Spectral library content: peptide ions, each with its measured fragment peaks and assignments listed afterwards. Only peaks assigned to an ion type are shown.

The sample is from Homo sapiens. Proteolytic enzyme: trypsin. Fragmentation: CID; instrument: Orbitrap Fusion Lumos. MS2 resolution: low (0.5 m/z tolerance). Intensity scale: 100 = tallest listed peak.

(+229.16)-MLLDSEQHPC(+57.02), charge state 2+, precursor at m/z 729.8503
-----
276.11	43.02 [y2+]
361.23	3.54 [b1+]
395.23	2.99 [y3-H2O+]
413.21	3.79 [y3+]
474.35	5.22 [b2+]
523.28	4.57 [y4-H2O+]
541.27	6.37 [y4+]
569.52	2.60 [b3-H2O+]
587.52	5.91 [b3+]
592.38	32.10 [b8++]
640.92	6.82 [b9++]
702.46	39.99 [b4+]
703.47	1.37 [b4+ isotope]
721.10	10.54 [prec-H2O++]
757.42	21.48 [y6+]
789.55	4.13 [b5+]
872.40	3.18 [y7+]
900.57	1.43 [b6-H2O+]
918.60	27.76 [b6+]
985.52	4.09 [y8+]
1018.60	4.10 [a7+]
1028.62	1.67 [b7-H2O+]
1046.65	62.55 [b7+]
1098.59	4.06 [y9+]
1155.64	10.71 [a8+]
1165.73	3.05 [b8-H2O+]
1183.65	100.00 [b8+]
1184.63	5.78 [b8+ isotope]
-----
Estimated probability: 0.99

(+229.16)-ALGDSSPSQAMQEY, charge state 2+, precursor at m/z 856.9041
-----
293.12	15.81 [y2-H2O+]
414.36	11.33 [b2+]
421.20	18.52 [y3-H2O+]
439.26	32.41 [y3+]
440.24	10.15 [y3+ isotope]
570.27	19.50 [y4+]
641.39	34.00 [y5+]
673.39	24.98 [b5+]
760.48	100.00 [b6+]
769.44	12.82 [y6+]
839.59	47.48 [b7-H2O+]
944.58	16.98 [b8+]
953.48	47.97 [y8+]
1040.62	16.23 [y9+]
1054.57	23.53 [b9-H2O+]
1072.70	45.58 [b9+]
1143.72	42.31 [b10+]
1274.73	49.38 [b11+]
1402.74	15.92 [b12+]
-----
Estimated probability: 0.99